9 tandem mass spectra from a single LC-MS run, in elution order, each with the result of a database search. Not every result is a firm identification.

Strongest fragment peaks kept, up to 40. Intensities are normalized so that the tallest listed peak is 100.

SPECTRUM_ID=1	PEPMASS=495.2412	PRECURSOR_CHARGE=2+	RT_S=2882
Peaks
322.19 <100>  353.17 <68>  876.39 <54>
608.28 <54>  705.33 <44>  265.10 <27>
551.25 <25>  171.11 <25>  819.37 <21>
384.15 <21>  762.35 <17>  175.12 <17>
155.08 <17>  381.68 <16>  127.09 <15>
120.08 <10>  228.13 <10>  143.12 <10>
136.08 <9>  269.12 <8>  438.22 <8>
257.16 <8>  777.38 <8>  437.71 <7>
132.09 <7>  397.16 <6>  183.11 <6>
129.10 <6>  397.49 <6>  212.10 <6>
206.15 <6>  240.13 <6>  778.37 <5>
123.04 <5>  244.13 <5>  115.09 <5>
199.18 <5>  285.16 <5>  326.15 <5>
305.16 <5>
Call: [Carbamidomethyl]-NLPNGDFR (low, 55%) or NLPNGD[Carbamidomethyl]FR (very low, 15%) or something unlisted (very low, 30%)
These differ only in where the modification sits.
Peak assignments for the leading candidate: 120.08 = immonium F, 175.12 = y1+, 212.10 = int. PN, 257.16 = a2+, 269.12 = int. PNG, 285.16 = b2+, 305.16 = y2-NH3+, 322.19 = y2+, 353.17 = y6++, 384.15 = int. PNGD, 608.28 = y5+, 705.33 = y6+

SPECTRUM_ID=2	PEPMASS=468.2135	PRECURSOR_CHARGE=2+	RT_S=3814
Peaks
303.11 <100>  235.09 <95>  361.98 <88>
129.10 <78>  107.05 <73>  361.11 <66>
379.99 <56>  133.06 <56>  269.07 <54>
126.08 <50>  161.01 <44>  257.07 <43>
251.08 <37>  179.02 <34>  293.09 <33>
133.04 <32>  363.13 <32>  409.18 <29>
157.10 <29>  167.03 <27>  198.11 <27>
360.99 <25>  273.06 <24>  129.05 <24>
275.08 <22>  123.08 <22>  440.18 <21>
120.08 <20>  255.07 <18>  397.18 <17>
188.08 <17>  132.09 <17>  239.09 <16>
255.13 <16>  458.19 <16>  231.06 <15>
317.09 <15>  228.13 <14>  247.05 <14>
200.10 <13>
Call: [Carbamyl]-IAQSSLC[Carbamidomethyl]N (very low, 30%) or something unlisted (moderate, 70%)
Peak assignments: 129.10 = a1+, 133.04 = immonium C(cam), 133.06 = y1+, 157.10 = b1+, 228.13 = b2+, 275.08 = y2-H2O+, 293.09 = y2+

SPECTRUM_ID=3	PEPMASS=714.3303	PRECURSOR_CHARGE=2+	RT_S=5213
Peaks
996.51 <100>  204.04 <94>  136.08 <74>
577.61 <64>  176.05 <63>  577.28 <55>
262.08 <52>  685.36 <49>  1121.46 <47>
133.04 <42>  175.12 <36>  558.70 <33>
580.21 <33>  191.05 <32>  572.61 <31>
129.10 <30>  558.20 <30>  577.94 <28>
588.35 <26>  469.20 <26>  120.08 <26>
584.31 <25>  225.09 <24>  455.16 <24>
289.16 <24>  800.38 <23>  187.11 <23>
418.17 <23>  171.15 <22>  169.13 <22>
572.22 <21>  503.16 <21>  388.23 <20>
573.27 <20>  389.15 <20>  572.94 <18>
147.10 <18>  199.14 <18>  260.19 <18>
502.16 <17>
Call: [Carbamyl]-C[Carbamidomethyl]LDPVDTPNPTR (high, 90%)
Explained intensity: 32%
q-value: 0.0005
Residues the ladder does not order: L2-D3, P4-V5, P8-T11
Peak assignments: 133.04 = immonium C(cam), 175.12 = y1+, 176.05 = a1+, 204.04 = b1+, 584.31 = y5+, 685.36 = y6+, 800.38 = y7+, 996.51 = y9+

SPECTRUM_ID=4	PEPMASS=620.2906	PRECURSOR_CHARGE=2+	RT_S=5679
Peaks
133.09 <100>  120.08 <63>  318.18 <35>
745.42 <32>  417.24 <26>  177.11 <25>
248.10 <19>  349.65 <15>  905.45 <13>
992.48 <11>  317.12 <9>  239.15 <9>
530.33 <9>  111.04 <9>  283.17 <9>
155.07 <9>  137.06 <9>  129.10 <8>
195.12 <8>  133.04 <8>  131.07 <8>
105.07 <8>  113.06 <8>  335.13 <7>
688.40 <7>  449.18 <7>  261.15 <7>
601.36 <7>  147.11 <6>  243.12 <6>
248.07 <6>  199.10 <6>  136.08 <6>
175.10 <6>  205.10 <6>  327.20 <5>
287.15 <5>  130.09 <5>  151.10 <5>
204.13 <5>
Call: [Carbamyl]-GFSC[Carbamidomethyl]GSAIVGGGK (high, 85%) or something unlisted (very low, 15%)
Explained intensity: 52%
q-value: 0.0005
Residues the ladder does not order: G1-F2
Peak assignments: 120.08 = immonium F, 129.10 = y1-H2O+, 130.09 = y1-NH3+, 133.04 = immonium C(cam), 147.11 = y1+, 204.13 = y2+, 248.07 = int. SC[Carbamidomethyl], 248.10 = b2+, 261.15 = y3+, 317.12 = b3-H2O+, 318.18 = y4+, 327.20 = int. IVGG, 335.13 = b3+, 417.24 = y5+, 530.33 = y6+, 601.36 = y7+, 688.40 = y8+, 745.42 = y9+, 905.45 = y10+, 992.48 = y11+

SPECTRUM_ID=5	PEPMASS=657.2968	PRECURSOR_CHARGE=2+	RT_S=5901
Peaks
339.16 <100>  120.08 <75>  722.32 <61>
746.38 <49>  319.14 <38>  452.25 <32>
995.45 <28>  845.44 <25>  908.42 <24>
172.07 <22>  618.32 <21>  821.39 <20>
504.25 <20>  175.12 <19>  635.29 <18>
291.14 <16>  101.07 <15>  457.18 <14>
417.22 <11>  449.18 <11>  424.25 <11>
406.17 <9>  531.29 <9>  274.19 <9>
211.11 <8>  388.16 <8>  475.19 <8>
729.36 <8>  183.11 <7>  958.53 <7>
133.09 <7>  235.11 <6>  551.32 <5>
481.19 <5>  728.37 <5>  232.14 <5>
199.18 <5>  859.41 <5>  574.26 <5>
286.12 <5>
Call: [Carbamyl]-GAFSSVSMSGGAGR (high, 85%) or something unlisted (very low, 15%)
Explained intensity: 52%
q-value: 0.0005
Residues the ladder does not order: G1-A2, G10-A12
Peak assignments: 120.08 = immonium F, 172.07 = b2+, 175.12 = y1+, 232.14 = y2+, 235.11 = int. FS, 291.14 = a3+, 319.14 = b3+, 388.16 = b4-H2O+, 406.17 = b4+, 417.22 = y5+, 475.19 = b5-H2O+, 504.25 = y6+, 574.26 = b6-H2O+, 635.29 = y7+, 722.32 = y8+, 821.39 = y9+, 908.42 = y10+, 995.45 = y11+

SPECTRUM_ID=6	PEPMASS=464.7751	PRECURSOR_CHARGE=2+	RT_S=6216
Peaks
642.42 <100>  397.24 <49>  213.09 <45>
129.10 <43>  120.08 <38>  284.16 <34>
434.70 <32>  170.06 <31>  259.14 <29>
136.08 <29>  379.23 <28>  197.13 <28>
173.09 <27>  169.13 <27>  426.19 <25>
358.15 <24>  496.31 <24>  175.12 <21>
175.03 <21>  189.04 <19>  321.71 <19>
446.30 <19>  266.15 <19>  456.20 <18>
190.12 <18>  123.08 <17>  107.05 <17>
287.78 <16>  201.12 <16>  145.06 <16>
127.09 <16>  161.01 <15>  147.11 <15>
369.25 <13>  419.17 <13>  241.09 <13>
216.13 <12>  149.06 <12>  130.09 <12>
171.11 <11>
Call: [Carbamyl]-SGVPVSLVK (very low, 35%) or something unlisted (moderate, 65%)
Peak assignments: 129.10 = y1-H2O+, 130.09 = y1-NH3+, 147.11 = y1+, 170.06 = b2-H2O+, 259.14 = a3+, 266.15 = int. PVS-H2O, 284.16 = int. PVS, 321.71 = y6++, 397.24 = int. PVSL, 446.30 = y4+, 496.31 = int. PVSLV, 642.42 = y6+

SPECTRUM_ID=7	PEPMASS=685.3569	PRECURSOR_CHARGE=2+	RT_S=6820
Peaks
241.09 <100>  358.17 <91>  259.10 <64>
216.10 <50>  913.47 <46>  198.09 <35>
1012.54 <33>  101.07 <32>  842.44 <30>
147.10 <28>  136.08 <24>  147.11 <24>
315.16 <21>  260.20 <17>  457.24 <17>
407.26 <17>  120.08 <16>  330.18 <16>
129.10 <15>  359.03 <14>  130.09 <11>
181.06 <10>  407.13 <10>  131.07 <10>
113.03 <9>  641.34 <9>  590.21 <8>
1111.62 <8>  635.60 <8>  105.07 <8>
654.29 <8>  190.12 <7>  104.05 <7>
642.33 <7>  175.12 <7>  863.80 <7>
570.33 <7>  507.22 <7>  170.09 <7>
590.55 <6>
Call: [Carbamyl]-SQVVAGTNYFIK (high, 90%)
Explained intensity: 77%
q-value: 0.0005
Residues the ladder does not order: S1-Q2, G6-N8
Peak assignments: 101.07 = immonium Q, 120.08 = immonium F, 129.10 = y1-H2O+, 130.09 = y1-NH3+, 136.08 = immonium Y, 147.11 = y1+, 198.09 = int. TN-H2O, 216.10 = int. TN, 241.09 = b2-H2O+, 259.10 = b2+, 260.20 = y2+, 330.18 = a3+, 358.17 = b3+, 407.26 = y3+, 457.24 = b4+, 570.33 = y4+, 842.44 = y7+, 913.47 = y8+, 1012.54 = y9+, 1111.62 = y10+

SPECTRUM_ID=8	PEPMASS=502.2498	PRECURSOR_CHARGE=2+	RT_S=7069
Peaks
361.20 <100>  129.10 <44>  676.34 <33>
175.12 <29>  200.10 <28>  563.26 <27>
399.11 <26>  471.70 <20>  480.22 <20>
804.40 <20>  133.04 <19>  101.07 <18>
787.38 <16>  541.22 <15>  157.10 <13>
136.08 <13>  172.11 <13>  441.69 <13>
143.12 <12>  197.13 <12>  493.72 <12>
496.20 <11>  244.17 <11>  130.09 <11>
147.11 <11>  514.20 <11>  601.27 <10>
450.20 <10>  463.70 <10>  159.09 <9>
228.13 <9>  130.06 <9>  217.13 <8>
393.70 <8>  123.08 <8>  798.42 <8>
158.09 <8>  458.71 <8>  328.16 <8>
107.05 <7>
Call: [Carbamyl]-GVQLSDWR (high, 85%) or something unlisted (very low, 15%)
Explained intensity: 48%
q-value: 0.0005
Residues the ladder does not order: G1-V2, S5-D6
Peak assignments: 101.07 = immonium Q, 158.09 = y1-NH3+, 159.09 = immonium W, 172.11 = a2+, 175.12 = y1+, 200.10 = b2+, 228.13 = int. VQ, 328.16 = b3+, 361.20 = y2+, 393.70 = y6-H2O++, 563.26 = y4+, 676.34 = y5+, 787.38 = y6-NH3+, 804.40 = y6+

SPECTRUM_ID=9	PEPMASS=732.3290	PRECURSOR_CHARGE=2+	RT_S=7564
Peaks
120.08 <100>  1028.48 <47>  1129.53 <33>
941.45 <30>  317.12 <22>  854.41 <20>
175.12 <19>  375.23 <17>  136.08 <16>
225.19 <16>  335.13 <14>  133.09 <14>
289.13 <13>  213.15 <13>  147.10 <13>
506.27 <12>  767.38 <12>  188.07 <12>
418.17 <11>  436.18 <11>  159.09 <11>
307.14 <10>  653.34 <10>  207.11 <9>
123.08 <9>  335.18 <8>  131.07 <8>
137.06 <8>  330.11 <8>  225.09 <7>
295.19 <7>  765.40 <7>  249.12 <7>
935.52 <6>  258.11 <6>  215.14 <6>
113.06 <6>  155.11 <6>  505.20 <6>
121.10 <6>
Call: [Carbamyl]-GSFTSSSNFMSIR (high, 85%) or something unlisted (very low, 15%)
Explained intensity: 66%
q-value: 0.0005
Residues the ladder does not order: G1-S2, S11-I12
Peak assignments: 120.08 = immonium F, 175.12 = y1+, 188.07 = b2+, 249.12 = int. FT, 307.14 = a3+, 317.12 = b3-H2O+, 335.13 = b3+, 375.23 = y3+, 418.17 = b4-H2O+, 436.18 = b4+, 505.20 = b5-H2O+, 506.27 = y4+, 653.34 = y5+, 767.38 = y6+, 854.41 = y7+, 941.45 = y8+, 1028.48 = y9+, 1129.53 = y10+

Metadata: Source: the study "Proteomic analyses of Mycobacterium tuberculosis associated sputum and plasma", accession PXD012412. The study covers Mycobacterium tuberculosis and Homo sapiens. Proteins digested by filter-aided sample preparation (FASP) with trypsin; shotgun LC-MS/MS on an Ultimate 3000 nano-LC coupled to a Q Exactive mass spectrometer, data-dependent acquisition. Sample conditions: extract: FASP tryptic digest. Enzyme: trypsin. Mass spectrometer: Q Exactive. Fragmentation method: HCD.